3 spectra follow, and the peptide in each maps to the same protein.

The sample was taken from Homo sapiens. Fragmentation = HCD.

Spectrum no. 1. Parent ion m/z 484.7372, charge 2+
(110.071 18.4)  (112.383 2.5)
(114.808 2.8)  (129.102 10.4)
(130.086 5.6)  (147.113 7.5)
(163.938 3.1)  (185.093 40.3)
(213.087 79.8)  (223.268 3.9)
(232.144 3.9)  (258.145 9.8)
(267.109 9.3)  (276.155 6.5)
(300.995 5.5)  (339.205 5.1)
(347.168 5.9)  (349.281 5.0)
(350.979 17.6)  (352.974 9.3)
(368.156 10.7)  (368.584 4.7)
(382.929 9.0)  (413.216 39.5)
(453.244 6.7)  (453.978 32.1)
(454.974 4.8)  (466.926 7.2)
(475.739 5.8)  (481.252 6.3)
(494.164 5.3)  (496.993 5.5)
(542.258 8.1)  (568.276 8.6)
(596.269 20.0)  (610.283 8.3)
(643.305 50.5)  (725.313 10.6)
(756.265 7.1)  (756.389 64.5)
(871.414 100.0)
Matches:
1) PDLTEHEK (very high, 99%)
Fragment annotation:
y1 147.113
y2 276.155
y3 413.216
y4 542.258
y5 643.305
y6 756.389
y7 871.414
b2 213.087
b6++ 347.168
y1-H2O 129.102
y1-NH3 130.086
y2-H2O 258.145
a2 185.093
prec-H2O++ 475.739
int EH 267.109
int TEH 368.156
H immonium 110.071

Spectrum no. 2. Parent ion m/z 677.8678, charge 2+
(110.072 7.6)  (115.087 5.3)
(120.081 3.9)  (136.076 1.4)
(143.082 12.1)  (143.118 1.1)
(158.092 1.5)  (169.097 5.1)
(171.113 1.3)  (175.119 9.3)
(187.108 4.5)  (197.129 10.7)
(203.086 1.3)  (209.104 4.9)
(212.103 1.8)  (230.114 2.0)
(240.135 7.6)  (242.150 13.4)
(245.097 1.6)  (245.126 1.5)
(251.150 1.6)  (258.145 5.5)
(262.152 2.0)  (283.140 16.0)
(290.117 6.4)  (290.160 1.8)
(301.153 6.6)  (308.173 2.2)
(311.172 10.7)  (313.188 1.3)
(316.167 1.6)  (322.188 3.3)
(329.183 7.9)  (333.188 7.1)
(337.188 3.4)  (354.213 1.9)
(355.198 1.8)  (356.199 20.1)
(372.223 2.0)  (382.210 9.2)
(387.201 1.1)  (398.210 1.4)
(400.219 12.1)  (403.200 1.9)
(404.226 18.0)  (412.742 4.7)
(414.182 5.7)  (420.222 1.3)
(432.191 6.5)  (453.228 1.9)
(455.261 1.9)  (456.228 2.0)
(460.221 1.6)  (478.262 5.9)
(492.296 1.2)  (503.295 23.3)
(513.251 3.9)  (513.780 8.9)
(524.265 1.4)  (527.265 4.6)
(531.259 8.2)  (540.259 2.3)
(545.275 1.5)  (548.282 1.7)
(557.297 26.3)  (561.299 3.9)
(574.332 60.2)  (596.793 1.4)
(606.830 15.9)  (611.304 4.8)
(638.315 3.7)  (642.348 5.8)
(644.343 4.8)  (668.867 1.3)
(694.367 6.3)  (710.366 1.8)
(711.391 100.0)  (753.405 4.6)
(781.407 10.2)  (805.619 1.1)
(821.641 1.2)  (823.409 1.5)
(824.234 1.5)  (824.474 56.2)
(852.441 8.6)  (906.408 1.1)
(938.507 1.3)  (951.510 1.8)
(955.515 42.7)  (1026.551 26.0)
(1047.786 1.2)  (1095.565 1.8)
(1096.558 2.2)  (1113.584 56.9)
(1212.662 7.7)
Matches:
1) AAVSAMLHAVAASR (very high, 99%)
Fragment annotation:
y1 175.119
y2 262.152
y3 333.188
y4 404.226
y5 503.295
y6 574.332
y7 711.391
y7++ 356.199
y8 824.474
y8++ 412.742
y9 955.515
y9++ 478.262
y10 1026.551
y10++ 513.780
y11 1113.584
y11++ 557.297
y12 1212.662
y12++ 606.830
y13++ 642.348
b2 143.082
b3 242.150
b4 329.183
b5 400.219
b6 531.259
b7 644.343
b8 781.407
b9 852.441
b10 951.510
y1-NH3 158.092
y2-NH3 245.126
y4-NH3 387.201
y7-NH3 694.367
y11-H2O 1095.565
y11-NH3 1096.558
b4-H2O 311.172
b5-H2O 382.210
b6-H2O 513.251
a2 115.087
a5 372.223
a8 753.405
prec-H2O++ 668.867
int AV-CO 143.118
int VS-H2O 169.097
int AV 171.113
int VS 187.108
int AM 203.086
int HA 209.104
int AAS-H2O 212.103
int AAS 230.114
int AVS-H2O 240.135
int LH 251.150
int AVS 258.145
int SAM 290.117
int HAV 308.173
int AVAA 313.188
int AML 316.167
int LHA 322.188
int SAML 403.200
int AMLH 453.228
H immonium 110.072

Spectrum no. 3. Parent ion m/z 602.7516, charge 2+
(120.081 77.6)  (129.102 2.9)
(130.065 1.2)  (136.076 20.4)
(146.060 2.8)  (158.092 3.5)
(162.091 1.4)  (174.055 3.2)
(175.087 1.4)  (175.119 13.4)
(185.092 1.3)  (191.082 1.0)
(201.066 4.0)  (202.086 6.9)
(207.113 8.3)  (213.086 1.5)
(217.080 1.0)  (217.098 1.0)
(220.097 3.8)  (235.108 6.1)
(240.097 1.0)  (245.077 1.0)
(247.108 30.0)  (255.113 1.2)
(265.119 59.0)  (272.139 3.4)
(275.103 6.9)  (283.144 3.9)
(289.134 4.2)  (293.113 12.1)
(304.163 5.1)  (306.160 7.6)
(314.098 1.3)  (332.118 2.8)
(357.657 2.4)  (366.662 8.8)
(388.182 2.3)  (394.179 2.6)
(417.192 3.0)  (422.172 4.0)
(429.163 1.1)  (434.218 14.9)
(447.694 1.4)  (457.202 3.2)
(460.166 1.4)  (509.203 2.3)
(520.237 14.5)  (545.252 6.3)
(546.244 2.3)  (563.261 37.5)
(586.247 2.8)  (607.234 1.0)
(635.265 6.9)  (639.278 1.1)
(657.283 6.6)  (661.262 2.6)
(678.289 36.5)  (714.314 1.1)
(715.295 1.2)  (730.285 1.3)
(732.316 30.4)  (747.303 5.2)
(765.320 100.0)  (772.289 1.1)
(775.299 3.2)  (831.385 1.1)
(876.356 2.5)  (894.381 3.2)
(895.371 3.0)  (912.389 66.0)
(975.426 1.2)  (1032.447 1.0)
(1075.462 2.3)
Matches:
1) EYFSDEQMR (very high, 99%)
Fragment annotation:
y1 175.119
y2 306.160
y3 434.218
y4 563.261
y5 678.289
y6 765.320
y7 912.389
y8 1075.462
b2 293.113
y1-NH3 158.092
y2-NH3 289.134
y3-NH3 417.192
y4-H2O 545.252
y5-NH3 661.262
y6-H2O 747.303
y7-H2O 894.381
y7-NH3 895.371
y7-H2O++ 447.694
b2-H2O 275.103
b3-H2O 422.172
b4-H2O 509.203
a2 265.119
int FS-CO 207.113
int DE-CO 217.080
int FS-H2O 217.098
int FS 235.108
int DE 245.077
int SDEQ 460.166
F immonium 120.081
Y immonium 136.076

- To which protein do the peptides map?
  Coiled-coil domain-containing protein 97 (CCDC97, Q96F63).

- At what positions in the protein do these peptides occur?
  AAVSAMLHAVAASR (61-74), PDLTEHEK (85-92), EYFSDEQMR (170-178).

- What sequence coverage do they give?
  Residue count: 31 covered of 343 total (9%).